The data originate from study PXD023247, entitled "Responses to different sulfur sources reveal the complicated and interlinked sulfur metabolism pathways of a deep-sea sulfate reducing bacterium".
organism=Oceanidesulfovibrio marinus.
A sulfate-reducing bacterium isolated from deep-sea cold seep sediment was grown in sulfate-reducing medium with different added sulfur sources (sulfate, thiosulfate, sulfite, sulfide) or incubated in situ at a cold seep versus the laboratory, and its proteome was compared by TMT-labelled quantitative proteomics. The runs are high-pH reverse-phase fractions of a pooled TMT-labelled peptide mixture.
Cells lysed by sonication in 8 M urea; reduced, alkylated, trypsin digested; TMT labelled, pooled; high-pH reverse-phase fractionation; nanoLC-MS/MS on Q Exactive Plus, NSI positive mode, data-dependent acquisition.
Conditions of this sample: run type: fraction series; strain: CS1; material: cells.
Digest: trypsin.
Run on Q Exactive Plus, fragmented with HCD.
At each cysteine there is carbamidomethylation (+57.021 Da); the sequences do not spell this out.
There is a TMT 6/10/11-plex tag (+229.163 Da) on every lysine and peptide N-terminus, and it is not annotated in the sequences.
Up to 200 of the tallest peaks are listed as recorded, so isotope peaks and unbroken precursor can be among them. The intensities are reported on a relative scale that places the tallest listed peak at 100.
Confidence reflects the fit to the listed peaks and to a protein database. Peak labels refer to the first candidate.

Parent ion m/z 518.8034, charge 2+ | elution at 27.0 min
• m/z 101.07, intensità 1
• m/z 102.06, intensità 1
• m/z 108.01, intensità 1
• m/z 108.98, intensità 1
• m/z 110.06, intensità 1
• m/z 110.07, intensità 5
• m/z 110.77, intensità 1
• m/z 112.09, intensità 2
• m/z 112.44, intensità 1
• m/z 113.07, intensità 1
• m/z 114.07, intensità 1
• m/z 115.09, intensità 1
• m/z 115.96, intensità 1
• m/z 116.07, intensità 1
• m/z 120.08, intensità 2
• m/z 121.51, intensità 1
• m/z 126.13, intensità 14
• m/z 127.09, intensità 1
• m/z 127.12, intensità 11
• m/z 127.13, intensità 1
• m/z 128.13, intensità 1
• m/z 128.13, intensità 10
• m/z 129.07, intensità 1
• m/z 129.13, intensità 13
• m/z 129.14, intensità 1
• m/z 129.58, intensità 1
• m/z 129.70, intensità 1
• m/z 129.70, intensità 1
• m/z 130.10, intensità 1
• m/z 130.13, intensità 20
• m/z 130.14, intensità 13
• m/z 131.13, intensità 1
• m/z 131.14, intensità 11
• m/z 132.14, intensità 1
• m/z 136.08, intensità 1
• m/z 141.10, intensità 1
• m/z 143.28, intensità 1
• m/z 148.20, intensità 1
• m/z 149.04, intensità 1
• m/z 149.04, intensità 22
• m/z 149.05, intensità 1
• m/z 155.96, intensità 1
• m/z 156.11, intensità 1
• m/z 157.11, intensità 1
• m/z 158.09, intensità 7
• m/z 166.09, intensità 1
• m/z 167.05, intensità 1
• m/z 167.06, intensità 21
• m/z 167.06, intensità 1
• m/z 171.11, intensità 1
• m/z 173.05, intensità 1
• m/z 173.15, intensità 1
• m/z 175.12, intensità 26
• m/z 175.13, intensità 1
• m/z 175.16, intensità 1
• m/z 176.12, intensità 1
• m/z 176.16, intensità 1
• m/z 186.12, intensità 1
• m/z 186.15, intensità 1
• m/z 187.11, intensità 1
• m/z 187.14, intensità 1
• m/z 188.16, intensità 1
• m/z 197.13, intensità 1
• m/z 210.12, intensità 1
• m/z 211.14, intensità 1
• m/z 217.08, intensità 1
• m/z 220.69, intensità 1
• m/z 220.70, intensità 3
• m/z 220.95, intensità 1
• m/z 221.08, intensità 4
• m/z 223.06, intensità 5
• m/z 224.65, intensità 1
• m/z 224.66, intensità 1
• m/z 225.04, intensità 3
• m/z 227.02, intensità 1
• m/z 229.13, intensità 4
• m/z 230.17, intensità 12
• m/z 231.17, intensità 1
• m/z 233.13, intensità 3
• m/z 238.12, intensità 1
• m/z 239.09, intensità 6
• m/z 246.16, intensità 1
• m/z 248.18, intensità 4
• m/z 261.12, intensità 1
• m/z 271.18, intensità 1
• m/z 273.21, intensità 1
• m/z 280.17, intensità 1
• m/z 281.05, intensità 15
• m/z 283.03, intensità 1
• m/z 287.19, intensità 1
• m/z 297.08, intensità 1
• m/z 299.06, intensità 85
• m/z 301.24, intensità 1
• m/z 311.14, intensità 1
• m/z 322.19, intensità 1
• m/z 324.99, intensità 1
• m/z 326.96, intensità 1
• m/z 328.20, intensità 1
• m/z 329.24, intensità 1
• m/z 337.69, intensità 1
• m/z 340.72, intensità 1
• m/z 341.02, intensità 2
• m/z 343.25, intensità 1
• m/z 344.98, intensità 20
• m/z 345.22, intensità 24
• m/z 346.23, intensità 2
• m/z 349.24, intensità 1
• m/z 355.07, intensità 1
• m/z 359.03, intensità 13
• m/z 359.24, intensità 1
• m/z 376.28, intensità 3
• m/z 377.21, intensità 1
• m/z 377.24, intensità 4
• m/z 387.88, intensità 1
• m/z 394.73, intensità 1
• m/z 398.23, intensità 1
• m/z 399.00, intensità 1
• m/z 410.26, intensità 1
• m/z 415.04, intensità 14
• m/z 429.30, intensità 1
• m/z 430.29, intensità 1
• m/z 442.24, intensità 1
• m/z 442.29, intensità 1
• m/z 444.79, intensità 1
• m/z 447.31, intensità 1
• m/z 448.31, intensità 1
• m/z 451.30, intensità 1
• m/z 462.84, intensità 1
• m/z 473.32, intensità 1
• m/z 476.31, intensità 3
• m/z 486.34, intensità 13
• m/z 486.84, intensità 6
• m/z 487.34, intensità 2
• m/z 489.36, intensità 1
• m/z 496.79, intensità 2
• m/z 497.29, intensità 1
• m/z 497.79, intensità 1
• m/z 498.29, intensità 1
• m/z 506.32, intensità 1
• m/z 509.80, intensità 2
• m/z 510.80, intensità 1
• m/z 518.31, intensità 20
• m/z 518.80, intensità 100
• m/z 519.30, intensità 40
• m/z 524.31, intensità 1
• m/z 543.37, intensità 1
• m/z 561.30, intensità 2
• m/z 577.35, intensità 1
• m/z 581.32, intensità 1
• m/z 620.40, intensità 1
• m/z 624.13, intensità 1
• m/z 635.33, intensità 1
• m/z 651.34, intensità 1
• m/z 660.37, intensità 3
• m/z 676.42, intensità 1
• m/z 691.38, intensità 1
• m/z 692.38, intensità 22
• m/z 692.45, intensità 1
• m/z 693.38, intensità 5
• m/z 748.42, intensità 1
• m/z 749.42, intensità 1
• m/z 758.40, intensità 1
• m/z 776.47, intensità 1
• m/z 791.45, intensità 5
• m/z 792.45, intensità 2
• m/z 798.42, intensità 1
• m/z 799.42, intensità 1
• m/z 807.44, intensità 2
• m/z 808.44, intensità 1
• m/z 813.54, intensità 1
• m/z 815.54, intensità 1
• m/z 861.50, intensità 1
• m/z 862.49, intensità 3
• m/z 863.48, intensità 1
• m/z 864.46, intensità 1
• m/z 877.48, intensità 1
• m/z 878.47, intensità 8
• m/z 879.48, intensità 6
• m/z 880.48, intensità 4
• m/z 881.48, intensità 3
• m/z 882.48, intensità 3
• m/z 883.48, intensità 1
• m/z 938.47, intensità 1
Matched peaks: 175.12 (y1 +R) | 246.16 (y2 +A) | 345.22 (y3 +V) | 561.30 (y5 +TD) | 660.37 (y6 +V) | 377.24 (b1 +F) | 476.31 (b2 +V) | 577.35 (b3 +T) | 692.38 (b4 +D) | 791.45 (b5 +V) | 862.49 (b6 +A) | 157.11 (y1-H2O) | 158.09 (y1-NH3) | 229.13 (y2-NH3) | 328.20 (y3-NH3) | 442.24 (y4-H2O) | 349.24 (a1) | 509.80 (p-H2O++) | 518.80 (p++) | 112.09 (imm. R-NH3) | 120.08 (imm. F) | 230.17 (intact tag) | 126.13 (reporter ion) | 127.12 (reporter ion) | 127.13 (reporter ion) | 128.13 (reporter ion) | 128.13 (reporter ion) | 129.13 (reporter ion) | 129.14 (reporter ion) | 130.13 (reporter ion) | 130.14 (reporter ion) | 131.13 (reporter ion) | 131.14 (reporter ion) | 132.14 (reporter ion isotope) | 176.12 (y1 isotope) | 231.17 (intact tag isotope) | 346.23 (y3 isotope) | 519.30 (p++ isotope) | 693.38 (b4 isotope) | 792.45 (b5 isotope) | 863.48 (b6 isotope)
Proposed peptide: FVTDVAR [secure, 99%]
PTMs: only the fixed ones
Error: +0.6 ppm
Explained intensity: 50%
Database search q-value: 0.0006
Order taken from the database: none